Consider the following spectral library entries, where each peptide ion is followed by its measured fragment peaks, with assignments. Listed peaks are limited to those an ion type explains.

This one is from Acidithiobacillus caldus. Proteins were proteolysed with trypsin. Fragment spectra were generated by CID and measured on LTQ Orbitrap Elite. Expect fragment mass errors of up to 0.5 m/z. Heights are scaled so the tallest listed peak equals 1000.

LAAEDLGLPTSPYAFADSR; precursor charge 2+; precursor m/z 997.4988
448.13 21 y4
482.22 32 b5-H2O
613.24 22 b6
649.23 26 y6-NH3
652.33 59 b7-H2O
653.26 23 b7-H2O 13C
666.43 25 y6
670.28 117 b7
671.36 19 b7 13C
755.44 53 a8
765.39 86 b8-H2O
783.41 272 b8
784.42 75 b8 13C
926.45 96 y8
927.39 48 y8 13C
988.34 84 parent-H2O²⁺
1013.45 32 y9
1014.54 15 y9 13C
1068.60 41 b11
1193.55 30 y11-H2O
1211.61 1000 y11
1212.57 509 y11 13C
1324.66 63 y12
1325.64 32 y12 13C
1381.69 86 y13
1382.69 55 y13 13C
1494.74 27 y14
Match confidence: 99%